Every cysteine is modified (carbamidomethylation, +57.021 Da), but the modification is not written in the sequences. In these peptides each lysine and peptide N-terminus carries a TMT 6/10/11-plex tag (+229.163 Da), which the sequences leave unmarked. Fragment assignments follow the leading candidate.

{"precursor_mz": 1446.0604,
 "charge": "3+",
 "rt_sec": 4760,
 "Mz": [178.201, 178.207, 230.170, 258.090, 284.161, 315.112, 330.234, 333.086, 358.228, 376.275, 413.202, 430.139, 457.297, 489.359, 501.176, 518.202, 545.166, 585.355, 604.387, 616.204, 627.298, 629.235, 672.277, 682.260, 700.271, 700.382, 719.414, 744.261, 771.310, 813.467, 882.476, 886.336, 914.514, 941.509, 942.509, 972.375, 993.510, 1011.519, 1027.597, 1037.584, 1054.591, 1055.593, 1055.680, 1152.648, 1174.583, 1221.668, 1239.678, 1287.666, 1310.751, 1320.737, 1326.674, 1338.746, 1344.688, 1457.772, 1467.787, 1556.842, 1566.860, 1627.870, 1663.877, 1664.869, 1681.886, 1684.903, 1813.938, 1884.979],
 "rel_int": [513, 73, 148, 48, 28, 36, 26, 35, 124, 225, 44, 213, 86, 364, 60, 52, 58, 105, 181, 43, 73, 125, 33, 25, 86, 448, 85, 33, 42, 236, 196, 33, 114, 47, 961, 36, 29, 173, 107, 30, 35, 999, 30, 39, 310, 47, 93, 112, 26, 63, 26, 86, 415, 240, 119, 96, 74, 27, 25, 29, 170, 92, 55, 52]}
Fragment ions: cleaved tag at 230.17, internal PC at 258.09, internal PSV at 284.16, internal PCG at 315.11, a_1+ at 330.23, internal CGD at 333.09, b_1+ at 358.23, y_1+ at 376.28, internal PSVE at 413.20, internal DPCG at 430.14, b_2+ at 457.30, y_2+ at 489.36, internal PCGDA at 501.18, b_3+ at 585.36, y_3+ at 604.39, internal PSVEVD at 627.30, internal PCGDAQ at 629.24, b_4+ at 700.38, y_4+ at 719.41, b_5+ at 813.47, y_5+ at 882.48, a_6+ at 914.51, b_6+ at 942.51, y_6-H2O+ at 993.51, y_6+ at 1011.52, a_7+ at 1027.60, b_7-H2O+ at 1037.58, b_7+ at 1055.59, b_8+ at 1152.65, y_7+ at 1174.58, b_9-H2O+ at 1221.67, b_9+ at 1239.68, y_8+ at 1287.67, a_10+ at 1310.75, b_10-H2O+ at 1320.74, y_9-H2O+ at 1326.67, b_10+ at 1338.75, y_9+ at 1344.69, y_10+ at 1457.77, b_11+ at 1467.79, y_11+ at 1556.84, b_12+ at 1566.86, y_12+ at 1627.87, b_13-H2O+ at 1663.88, b_13-NH3+ at 1664.87, b_13+ at 1681.89, y_13+ at 1684.90, y_14+ at 1813.94, y_15+ at 1884.98
Shortlist:
1. QVQDLELPSVEVDPCGDAQAAAEGAVLGLYEYDDLK	99%
Monoisotopic mass: 4335.1510 Da
From protein: Cytosol aminopeptidase (Lap3, Q9CPY7)
Position in protein: 131-166
Precursor neutral mass: 4335.159 Da
Residues whose order the peaks leave open: P14-A21

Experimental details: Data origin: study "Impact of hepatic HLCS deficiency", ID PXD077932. The sample under study is from Mus musculus. Experimental condition: run type: fraction series; material: liver; genotype: Hlcs floxed; time: 24 h fasted; tmt mix: eGFP-injected control and iCre-injected Hlcs liver knockout; fraction: 14. Enzyme used for proteolysis: trypsin. Peptides were fragmented with HCD and the spectra were recorded on Orbitrap Fusion Lumos.